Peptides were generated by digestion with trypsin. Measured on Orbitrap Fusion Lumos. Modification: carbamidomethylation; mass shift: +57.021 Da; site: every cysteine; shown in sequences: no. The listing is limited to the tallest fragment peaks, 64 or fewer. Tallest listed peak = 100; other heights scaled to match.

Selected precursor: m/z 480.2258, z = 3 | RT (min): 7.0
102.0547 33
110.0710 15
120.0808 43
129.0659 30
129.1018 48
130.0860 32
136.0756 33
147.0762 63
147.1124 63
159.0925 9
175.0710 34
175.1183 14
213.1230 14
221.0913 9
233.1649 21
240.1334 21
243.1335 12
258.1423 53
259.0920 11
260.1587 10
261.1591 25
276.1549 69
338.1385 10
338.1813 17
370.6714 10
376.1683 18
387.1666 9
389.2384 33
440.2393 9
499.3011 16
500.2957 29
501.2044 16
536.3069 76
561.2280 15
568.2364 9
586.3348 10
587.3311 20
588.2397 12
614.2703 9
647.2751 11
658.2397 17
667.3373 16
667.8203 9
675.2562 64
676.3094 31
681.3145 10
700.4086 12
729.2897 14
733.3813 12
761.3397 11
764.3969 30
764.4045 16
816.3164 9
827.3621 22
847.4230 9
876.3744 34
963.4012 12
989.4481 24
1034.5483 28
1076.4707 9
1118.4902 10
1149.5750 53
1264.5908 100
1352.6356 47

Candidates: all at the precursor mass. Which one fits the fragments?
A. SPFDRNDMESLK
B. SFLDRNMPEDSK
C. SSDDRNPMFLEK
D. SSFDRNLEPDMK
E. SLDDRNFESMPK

(C)

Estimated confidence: 99%
Annotated peaks: {"y1": 147.1124, "y2": 276.1549, "y3": 389.2384, "y4": 536.3069, "y5": 667.3373, "y6": 764.4045, "y8": 1034.5483, "y9": 1149.5750, "y10": 1264.5908, "y11^2": 676.3094, "b2": 175.0710, "b5": 561.2280, "b6": 675.2562, "b6^2": 338.1385, "y1-H2O": 129.1018, "y1-NH3": 130.0860, "y2-H2O": 258.1423, "b6-NH3": 658.2397, "a2": 147.0762, "a6": 647.2751, "internal FL-CO": 233.1649, "internal LE": 243.1335, "internal FL": 261.1591, "internal PMF": 376.1683, "internal DDRN": 501.2044, "imm. E": 102.0547, "imm. F": 120.0808}